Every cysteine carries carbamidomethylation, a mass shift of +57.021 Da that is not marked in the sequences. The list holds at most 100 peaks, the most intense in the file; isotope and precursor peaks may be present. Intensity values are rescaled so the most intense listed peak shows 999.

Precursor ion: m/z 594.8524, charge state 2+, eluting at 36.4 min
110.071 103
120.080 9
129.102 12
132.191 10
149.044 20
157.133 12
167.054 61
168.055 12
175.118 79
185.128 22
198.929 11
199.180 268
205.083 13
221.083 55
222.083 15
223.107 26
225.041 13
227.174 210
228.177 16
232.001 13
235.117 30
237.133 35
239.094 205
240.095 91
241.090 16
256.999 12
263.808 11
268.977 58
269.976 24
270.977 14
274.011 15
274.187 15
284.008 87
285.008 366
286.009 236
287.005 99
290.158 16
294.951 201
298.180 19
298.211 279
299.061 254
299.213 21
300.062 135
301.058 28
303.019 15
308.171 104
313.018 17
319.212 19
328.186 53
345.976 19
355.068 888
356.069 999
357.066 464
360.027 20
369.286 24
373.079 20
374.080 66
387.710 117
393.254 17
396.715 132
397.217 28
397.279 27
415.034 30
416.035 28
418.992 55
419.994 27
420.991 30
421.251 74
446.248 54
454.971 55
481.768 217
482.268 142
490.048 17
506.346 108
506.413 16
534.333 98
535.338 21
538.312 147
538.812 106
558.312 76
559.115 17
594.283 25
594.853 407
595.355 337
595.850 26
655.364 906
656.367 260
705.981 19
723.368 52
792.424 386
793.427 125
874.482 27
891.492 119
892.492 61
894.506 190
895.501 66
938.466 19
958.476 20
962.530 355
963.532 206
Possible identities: {"IIAVHPHFVR": "99%"}
Elemental formula: C57H89N17O11 | Calculated mass: 1187.6927 Da | Taxon: Homo sapiens | Neutral mass: 1187.690 Da
Peaks accounted for:
110.071,immonium H
120.080,immonium F
157.133,int. IA-CO
175.118,y1
185.128,int. IA
199.180,a2
227.174,b2
228.177,b2 13C
235.117,int. HP
237.133,int. VH
274.187,y2
298.211,b3
299.213,b3 13C
308.171,int. AVH
328.186,y5++
369.286,a4
396.715,y6++
397.217,y6++ 13C
397.279,b4
421.251,y3
446.248,y7++
481.768,y8++
482.268,y8++ 13C
506.346,a5
534.333,b5
535.338,b5 13C
538.312,y9++
538.812,y9++ 13C
558.312,y4
594.853,p++
595.355,p++ 13C
655.364,y5
656.367,y5 13C
792.424,y6
793.427,y6 13C
891.492,y7
892.492,y7 13C
962.530,y8
963.532,y8 13C

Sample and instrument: This one is from Homo sapiens. Protease used: trypsin. MS/MS fragmentation: HCD.